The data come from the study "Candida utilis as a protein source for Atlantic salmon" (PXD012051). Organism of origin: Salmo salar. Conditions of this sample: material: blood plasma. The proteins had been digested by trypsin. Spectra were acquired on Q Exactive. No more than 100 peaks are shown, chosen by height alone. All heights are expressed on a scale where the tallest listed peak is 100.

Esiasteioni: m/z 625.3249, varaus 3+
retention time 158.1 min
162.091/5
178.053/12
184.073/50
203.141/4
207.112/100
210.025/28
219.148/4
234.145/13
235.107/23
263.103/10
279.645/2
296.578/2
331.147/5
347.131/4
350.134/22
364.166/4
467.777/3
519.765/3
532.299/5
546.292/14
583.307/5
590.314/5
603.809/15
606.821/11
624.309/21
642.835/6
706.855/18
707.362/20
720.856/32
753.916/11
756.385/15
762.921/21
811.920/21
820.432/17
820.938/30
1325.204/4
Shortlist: unidentified
Observed mass: 1872.953 Da